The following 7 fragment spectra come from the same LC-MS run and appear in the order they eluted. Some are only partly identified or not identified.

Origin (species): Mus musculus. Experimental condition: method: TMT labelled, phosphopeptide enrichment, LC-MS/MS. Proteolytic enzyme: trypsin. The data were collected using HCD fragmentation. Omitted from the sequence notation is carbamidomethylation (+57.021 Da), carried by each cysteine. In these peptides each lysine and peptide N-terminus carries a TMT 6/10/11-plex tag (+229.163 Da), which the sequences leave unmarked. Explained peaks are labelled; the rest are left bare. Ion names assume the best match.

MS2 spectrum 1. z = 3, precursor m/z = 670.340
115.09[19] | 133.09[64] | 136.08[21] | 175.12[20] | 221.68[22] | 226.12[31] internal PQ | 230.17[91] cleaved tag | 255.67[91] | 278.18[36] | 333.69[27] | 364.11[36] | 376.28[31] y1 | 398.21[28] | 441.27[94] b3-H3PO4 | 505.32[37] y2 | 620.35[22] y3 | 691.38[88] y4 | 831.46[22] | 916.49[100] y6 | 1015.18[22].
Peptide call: AAS(ph)PQEVTPQADEK
Confidence in the match: 90%
Intensity explained: 55%
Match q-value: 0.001
Protein's organism: Mus musculus

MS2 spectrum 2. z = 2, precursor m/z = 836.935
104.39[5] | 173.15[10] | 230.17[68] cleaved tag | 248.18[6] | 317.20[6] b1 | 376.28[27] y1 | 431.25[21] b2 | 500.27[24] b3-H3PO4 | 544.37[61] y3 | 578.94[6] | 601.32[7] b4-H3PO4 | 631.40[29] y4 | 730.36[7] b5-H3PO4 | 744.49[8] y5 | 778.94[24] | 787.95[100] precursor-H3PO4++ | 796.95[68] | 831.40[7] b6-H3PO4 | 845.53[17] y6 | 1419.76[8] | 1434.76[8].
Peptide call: SNS(ph)TETLSPAK
Confidence in the match: 90%
Could also be: SNST(ph)ETLSPAK 5%
Intensity explained: 74%
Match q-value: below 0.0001
Protein's organism: Mus musculus

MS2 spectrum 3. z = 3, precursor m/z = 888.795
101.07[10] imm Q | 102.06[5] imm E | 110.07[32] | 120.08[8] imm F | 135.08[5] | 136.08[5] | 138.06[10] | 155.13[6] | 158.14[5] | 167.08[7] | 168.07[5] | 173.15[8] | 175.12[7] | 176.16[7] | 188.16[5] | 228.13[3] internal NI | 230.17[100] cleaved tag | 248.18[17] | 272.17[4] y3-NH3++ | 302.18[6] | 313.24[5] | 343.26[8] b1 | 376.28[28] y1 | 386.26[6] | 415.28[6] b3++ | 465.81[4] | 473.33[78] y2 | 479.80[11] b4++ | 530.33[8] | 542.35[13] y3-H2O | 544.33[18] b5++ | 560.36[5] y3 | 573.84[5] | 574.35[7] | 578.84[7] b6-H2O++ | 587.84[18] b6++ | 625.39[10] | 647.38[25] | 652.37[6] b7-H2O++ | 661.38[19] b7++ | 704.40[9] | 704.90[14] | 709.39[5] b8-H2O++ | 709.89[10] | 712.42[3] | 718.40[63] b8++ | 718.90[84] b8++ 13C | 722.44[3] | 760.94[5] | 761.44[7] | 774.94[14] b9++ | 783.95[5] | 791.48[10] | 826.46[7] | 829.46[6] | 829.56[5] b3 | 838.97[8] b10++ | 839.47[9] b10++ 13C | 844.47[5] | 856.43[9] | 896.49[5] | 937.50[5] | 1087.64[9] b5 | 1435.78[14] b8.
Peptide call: LKEEESFNIQNS(ph)M(ox)SPK
Confidence in the match: 50%
Could also be: LKEEESFNIQNSM(ox)S(ph)PK 45%
Protein's organism: Mus musculus

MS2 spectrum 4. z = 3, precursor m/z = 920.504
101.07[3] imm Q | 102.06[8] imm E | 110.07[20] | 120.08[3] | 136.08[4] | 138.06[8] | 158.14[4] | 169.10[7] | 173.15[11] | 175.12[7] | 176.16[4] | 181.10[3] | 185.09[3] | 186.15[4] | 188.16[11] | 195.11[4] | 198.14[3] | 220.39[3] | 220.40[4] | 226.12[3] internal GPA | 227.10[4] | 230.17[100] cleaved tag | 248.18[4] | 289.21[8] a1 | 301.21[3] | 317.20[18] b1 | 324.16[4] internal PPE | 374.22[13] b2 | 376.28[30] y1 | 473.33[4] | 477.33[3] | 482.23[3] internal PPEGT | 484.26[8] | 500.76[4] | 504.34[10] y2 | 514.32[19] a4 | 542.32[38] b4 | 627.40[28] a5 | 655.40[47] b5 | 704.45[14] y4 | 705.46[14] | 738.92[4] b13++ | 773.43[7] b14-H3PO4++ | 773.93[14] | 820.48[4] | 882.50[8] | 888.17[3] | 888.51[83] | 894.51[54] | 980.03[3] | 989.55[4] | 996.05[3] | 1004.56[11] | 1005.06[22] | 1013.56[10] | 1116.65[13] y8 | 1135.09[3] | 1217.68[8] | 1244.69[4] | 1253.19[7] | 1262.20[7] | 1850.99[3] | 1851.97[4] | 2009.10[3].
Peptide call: SGPALPPEGTLARS(ph)PSIDSIQK
Confidence in the match: 90%
Intensity explained: 48%
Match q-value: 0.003
Protein's organism: Mus musculus

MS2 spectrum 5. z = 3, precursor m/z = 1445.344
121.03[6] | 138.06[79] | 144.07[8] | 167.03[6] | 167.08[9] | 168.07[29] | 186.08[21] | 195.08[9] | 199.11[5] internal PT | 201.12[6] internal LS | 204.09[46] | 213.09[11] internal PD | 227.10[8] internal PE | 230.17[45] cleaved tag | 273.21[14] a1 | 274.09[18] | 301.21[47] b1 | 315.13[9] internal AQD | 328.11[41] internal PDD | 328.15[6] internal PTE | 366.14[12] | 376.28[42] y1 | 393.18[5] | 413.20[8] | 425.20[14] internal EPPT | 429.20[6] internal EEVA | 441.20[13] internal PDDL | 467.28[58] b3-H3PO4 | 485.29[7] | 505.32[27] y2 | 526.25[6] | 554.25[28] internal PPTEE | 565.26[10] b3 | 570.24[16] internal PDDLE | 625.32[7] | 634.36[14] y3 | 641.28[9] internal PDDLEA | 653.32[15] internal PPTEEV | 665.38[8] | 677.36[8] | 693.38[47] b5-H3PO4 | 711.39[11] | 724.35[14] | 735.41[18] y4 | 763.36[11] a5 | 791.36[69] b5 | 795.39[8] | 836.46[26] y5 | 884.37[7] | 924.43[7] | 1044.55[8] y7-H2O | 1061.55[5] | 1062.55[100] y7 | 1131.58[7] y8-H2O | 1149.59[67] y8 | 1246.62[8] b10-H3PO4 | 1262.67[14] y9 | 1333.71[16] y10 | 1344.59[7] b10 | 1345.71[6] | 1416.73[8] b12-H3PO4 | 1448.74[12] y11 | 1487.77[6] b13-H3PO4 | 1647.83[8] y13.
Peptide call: APS(ph)PEPPTEEVAAETNSTPDDLEAQDALSPETTEEK
Confidence in the match: 99%
Intensity explained: 71%
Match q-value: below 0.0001
Protein's organism: Mus musculus

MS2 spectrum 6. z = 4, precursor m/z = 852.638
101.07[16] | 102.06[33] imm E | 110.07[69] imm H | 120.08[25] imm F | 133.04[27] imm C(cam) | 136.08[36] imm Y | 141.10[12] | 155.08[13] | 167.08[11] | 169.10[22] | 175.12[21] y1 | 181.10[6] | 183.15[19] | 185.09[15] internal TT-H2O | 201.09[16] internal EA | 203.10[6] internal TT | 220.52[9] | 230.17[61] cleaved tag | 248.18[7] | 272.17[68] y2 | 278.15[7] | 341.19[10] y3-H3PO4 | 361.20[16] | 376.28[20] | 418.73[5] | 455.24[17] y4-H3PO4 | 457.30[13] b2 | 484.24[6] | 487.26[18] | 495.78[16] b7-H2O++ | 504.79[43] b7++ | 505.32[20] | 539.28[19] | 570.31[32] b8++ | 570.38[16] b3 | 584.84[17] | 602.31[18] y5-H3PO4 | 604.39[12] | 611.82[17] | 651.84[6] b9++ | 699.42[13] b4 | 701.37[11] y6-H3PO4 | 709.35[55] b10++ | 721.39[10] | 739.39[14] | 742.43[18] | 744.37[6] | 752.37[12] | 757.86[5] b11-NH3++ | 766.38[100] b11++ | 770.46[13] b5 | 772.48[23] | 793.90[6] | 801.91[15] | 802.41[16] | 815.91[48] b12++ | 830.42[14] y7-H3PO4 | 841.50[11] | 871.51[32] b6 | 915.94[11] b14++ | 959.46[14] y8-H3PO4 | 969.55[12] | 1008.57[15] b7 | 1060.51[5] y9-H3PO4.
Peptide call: NIIEATHMYDNVAEACSTTEEVFNS(ph)PR
Confidence in the match: 99%
Intensity explained: 68%
Protein's organism: Mus musculus

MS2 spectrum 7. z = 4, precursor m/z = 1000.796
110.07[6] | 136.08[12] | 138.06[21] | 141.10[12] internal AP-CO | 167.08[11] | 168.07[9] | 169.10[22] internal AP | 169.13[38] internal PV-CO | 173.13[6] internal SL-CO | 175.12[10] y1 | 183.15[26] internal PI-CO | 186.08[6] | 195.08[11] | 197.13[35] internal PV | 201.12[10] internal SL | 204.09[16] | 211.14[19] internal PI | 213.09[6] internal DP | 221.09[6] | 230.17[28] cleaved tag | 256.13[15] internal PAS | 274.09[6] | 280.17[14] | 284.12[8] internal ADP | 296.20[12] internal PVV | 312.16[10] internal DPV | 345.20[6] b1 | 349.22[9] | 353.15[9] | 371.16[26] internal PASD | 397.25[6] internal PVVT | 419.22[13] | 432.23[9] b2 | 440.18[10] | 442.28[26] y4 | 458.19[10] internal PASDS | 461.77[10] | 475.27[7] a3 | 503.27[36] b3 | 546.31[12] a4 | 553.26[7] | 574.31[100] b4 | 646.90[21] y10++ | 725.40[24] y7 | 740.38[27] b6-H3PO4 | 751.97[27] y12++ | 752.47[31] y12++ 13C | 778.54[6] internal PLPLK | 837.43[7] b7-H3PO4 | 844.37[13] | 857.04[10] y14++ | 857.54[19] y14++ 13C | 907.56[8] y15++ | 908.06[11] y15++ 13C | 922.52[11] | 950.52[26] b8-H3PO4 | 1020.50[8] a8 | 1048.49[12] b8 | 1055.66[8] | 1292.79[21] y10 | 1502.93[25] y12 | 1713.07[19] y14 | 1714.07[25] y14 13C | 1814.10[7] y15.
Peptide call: DSAAPS(ph)PIPASDSLSADPVVTPLPLPLKPGEPGLR
Confidence in the match: 90%
Intensity explained: 80%
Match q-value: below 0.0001
Protein's organism: Mus musculus